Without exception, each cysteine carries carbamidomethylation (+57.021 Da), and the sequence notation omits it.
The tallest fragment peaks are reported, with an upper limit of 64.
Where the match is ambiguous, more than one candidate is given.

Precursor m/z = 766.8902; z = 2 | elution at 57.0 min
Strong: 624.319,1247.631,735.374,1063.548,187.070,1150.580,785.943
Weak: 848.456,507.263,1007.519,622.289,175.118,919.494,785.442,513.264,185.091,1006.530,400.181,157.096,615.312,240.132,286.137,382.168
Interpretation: EGVPSGSAILDQFGR
Probability correct: 0.99
Also possible: -
Elemental formula: C66H105N19O23; Precursor mass error: +1.8 ppm; Share of listed intensity explained: 87%
What each peak is:
int. GV 157.096
y1 175.118
int. PS 185.091
b2 187.070
b3 286.137
int. PSGSA 400.181
y4 507.263
int. PSGSAI 513.264
y12-H2O^2 615.312
y5 622.289
y12^2 624.319
y6 735.374
y7 848.456
y8 919.494
y9 1006.530
y10 1063.548
y11 1150.580
y12 1247.631

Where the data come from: Shotgun palaeoproteomics of ancient human dental calculus from Mongol-era elite individuals in permafrost burials was used to detect dietary proteins, especially milk proteins from yak, horse, cattle and sheep/goat. Calculus from 11 adult individuals was analysed, one run per individual, with no experimental groups. Sample conditions: organism: Homo sapiens; material: dental calculus (archaeological); extract: SP3 protein extraction, trypsin digest. The protein sample was treated with trypsin for digestion.